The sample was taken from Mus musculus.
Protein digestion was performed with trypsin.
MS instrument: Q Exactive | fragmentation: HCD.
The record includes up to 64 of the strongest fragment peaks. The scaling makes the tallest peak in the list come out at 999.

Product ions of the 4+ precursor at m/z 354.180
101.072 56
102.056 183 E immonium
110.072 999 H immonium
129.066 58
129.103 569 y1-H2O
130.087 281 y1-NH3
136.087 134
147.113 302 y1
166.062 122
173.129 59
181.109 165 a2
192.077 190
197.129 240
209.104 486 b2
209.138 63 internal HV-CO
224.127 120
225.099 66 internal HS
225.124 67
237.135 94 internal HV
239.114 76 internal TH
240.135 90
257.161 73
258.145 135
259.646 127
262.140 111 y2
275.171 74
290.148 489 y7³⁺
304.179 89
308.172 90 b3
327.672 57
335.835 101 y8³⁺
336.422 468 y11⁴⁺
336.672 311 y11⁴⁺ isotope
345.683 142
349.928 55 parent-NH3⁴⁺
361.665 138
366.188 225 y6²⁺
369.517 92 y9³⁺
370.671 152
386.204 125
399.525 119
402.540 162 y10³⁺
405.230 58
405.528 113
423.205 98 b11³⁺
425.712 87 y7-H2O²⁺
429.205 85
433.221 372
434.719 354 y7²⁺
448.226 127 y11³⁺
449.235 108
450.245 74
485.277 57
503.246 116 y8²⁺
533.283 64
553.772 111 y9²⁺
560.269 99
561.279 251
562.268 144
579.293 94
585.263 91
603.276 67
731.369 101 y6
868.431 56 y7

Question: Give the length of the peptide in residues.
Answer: 12 residues long.

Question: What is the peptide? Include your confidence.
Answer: AHVTHHSRPEDK
ID confidence: 0.99
Alternative assignments: none